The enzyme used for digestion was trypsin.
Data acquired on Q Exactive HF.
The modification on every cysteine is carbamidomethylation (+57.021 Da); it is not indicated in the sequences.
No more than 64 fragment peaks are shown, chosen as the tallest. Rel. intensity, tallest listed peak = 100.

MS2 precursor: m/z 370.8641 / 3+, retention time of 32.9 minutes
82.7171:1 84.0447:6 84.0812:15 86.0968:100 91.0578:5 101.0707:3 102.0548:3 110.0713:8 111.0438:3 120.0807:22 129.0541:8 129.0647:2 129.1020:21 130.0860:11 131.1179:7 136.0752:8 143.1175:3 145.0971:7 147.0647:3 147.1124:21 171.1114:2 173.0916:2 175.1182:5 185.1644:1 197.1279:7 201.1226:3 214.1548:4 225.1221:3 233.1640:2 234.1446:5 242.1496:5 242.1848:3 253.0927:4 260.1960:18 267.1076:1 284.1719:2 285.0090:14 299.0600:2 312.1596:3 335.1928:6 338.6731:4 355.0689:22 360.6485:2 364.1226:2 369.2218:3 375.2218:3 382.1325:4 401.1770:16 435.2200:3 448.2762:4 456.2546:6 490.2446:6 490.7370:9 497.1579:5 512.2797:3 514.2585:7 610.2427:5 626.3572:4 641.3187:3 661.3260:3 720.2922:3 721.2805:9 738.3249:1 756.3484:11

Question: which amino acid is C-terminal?
K = lysine.

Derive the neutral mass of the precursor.
From (m/z − 1.00728) × 3 we get 1109.570 Da.

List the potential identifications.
{"IQIDEHDLK": 0.99}

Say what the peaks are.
{"86.0968": "imm L/I", "129.1020": "y1-H2O", "147.1124": "y1", "260.1960": "y2", "84.0812": "imm K-NH3", "130.0860": "y1-NH3", "756.3484": "y6", "490.7370": "y8-NH3++", "110.0713": "imm H", "84.0447": "imm E-H2O", "490.2446": "y8-H2O++", "497.1579": "int(DEHD)", "242.1496": "b2", "214.1548": "a2", "253.0927": "int(HD)", "382.1325": "int(DEH)", "512.2797": "y4", "375.2218": "y3", "101.0707": "imm Q", "102.0548": "imm E", "641.3187": "y5", "435.2200": "y7++", "312.1596": "y5-H2O++", "225.1221": "b2-NH3", "242.1848": "y2-H2O", "364.1226": "int(DEH-H2O)", "267.1076": "int(EH)"}

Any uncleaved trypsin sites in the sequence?
The peptide contains none.